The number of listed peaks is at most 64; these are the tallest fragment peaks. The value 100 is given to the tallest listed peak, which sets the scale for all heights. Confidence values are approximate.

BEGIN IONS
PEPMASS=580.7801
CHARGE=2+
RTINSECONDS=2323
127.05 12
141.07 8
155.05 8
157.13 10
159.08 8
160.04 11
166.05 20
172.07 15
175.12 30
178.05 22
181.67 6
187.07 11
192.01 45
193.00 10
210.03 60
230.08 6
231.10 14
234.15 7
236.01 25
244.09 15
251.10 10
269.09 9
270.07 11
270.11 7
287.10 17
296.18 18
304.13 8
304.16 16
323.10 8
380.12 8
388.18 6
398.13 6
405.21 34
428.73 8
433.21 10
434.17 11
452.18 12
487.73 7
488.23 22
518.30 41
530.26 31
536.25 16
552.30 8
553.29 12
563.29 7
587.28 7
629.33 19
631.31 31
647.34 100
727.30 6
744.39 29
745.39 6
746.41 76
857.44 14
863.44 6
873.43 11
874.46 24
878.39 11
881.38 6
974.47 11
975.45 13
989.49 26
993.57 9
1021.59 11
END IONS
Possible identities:
* GNDQVEITER | 0.99
PTMs: none | Formula: C46H77N15O20 | Calculated monoisotopic mass: 1159.5469 Da | Explained intensity: 45% | Backbone bonds with an ion: 8 of 9 | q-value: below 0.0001
Interpreted peaks: 155.05 = b2-NH3 | 172.07 = b2 | 175.12 = y1 | 230.08 = int. ND | 231.10 = int. TE | 244.09 = int. DQ | 269.09 = b3-H2O | 270.07 = b3-NH3 | 287.10 = b3 | 304.16 = y2 | 388.18 = y3-NH3 | 398.13 = b4-NH3 | 405.21 = y3 | 428.73 = y7-H2O++ | 518.30 = y4 | 629.33 = y5-H2O | 647.34 = y5 | 746.41 = y6 | 857.44 = y7-NH3 | 874.46 = y7 | 989.49 = y8

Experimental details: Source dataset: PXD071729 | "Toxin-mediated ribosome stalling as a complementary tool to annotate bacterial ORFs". The sample material stems from Mycobacterium tuberculosis H37Rv. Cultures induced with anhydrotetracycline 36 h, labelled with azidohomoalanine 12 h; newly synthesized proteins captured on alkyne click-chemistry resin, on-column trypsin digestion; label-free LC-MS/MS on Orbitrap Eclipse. Proteolysis: trypsin. The instrument used was Orbitrap Eclipse.